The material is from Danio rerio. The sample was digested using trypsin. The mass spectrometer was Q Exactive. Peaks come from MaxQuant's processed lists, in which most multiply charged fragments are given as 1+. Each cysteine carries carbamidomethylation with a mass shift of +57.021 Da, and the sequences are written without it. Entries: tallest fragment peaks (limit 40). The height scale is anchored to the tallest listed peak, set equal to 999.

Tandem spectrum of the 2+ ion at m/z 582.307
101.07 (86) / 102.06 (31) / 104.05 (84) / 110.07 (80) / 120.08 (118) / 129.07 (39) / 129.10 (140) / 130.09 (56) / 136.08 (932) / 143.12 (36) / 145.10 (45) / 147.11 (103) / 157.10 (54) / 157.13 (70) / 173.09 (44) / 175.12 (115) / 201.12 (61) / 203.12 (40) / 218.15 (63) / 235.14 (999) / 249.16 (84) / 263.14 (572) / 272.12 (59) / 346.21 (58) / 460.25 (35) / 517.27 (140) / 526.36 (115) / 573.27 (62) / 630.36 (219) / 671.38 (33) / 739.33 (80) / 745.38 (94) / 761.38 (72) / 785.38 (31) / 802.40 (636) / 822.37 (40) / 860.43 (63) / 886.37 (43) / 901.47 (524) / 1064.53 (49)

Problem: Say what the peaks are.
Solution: y1 +K = 147.11, y2 +A = 218.15, y4 +GA = 346.21, y5 +N = 460.25, y6 +G = 517.27, y7 +L = 630.36, y8 +D = 745.38, y9 +G = 802.40, y10 +V = 901.47, y11 +Y = 1064.53, b2 +VY = 263.14, y1-H2O = 129.10, y1-NH3 = 130.09, y2-NH3 = 201.12, y9-NH3 = 785.38, a2 = 235.14, int(GA-CO) = 101.07, int(GA) = 129.07, int(VG) = 157.10, int(VGD) = 272.12, Imm-Y = 136.08

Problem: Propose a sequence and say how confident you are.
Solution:
#1 VYVGDLGNGAAK | 99%

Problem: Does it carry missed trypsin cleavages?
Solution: No, none.

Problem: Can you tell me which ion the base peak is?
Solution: Peak at m/z 235.14, assigned a2: the first 2 residues (VY), charge 1+, minus CO.

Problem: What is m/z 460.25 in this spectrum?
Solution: Peak at m/z 460.25, assigned y5: the last 5 residues (NGAAK), charge 1+.